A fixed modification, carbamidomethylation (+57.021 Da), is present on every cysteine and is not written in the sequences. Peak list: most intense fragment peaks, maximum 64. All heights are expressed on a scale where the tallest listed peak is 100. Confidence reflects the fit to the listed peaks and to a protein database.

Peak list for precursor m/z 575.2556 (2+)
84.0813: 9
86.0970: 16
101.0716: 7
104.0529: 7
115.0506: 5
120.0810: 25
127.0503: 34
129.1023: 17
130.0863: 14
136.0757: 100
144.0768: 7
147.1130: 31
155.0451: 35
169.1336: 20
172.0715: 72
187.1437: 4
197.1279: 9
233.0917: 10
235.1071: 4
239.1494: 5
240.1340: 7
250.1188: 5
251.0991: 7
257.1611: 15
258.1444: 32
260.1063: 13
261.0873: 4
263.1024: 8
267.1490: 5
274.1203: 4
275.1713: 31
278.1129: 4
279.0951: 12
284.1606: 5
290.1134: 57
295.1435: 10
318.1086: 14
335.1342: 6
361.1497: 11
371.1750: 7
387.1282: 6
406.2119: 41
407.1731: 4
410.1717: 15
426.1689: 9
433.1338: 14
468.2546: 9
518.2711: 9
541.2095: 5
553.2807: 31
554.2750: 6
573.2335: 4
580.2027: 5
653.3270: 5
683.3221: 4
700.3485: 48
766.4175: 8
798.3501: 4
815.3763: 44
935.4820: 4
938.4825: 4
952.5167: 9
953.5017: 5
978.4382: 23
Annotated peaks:
84.0813  immonium K-NH3
101.0716  immonium Q
104.0529  immonium M
120.0810  immonium F
129.1023  y1-H2O+
130.0863  y1-NH3+
136.0757  immonium Y
144.0768  a2+
147.1130  y1+
155.0451  b2-NH3+
172.0715  b2+
235.1071  internal DF-CO
250.1188  internal NY-CO
257.1611  y2-H2O+
258.1444  y2-NH3+
260.1063  internal MQ
263.1024  internal DF
267.1490  internal FF-CO
275.1713  y2+
278.1129  internal NY
279.0951  internal YD
295.1435  internal FF
318.1086  b3-NH3+
335.1342  b3+
406.2119  y3+
407.1731  internal FMQ
410.1717  internal DFF
426.1689  internal YDF
433.1338  b4-NH3+
541.2095  internal DFFM
553.2807  y4+
573.2335  internal YDFF
580.2027  b5-NH3+
683.3221  y5-NH3+
700.3485  y5+
798.3501  y6-NH3+
815.3763  y6+
978.4382  y7+
Possible sequences:
1. GNYDFFMQK (confidence 0.99)
Modifications: none
Precursor mass error: +0.5 ppm
Explained intensity: 73%
Taxon: Psylliodes chrysocephalus
Measured neutral mass: 1148.497 Da

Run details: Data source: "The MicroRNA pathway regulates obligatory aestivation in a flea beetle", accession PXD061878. Sample origin: Psylliodes chrysocephalus. Enzyme: trypsin. Instrument: Q Exactive, HCD.